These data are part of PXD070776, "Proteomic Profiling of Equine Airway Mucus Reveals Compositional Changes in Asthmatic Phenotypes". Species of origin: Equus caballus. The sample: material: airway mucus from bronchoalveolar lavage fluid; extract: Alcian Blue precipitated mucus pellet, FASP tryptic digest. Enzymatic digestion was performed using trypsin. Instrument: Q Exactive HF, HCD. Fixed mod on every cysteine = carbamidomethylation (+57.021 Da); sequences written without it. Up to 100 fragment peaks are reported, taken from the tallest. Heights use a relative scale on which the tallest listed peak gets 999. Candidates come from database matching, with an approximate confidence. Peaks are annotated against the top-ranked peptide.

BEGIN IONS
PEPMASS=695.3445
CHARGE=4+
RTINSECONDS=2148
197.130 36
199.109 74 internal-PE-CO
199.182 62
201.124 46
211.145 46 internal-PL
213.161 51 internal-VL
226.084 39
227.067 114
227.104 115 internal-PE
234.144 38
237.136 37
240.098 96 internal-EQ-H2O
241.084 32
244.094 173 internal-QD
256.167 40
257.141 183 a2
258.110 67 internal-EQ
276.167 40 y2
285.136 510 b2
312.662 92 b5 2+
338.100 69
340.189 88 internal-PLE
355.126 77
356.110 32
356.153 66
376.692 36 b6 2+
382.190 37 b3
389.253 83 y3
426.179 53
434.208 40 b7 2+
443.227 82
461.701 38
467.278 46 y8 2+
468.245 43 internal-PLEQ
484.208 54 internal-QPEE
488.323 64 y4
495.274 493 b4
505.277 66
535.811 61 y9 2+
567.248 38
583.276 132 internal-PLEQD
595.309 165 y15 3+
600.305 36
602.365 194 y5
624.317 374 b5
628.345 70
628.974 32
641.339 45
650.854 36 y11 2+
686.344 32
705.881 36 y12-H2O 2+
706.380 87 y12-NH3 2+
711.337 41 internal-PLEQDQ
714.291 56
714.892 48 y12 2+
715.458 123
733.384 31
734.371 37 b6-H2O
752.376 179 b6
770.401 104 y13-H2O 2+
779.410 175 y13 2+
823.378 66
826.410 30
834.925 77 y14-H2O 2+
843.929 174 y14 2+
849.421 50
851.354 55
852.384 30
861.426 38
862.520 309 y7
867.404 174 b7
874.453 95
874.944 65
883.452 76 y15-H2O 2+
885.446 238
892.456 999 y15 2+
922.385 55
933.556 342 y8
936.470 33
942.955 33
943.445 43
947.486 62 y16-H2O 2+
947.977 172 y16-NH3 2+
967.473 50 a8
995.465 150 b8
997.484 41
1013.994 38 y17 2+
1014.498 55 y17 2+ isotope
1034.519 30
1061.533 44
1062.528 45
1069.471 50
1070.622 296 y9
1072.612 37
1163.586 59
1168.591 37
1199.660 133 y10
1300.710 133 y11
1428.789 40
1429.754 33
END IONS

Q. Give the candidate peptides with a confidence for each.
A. HFPLEQDQPEEQTEHAFINVLTR, probability 99%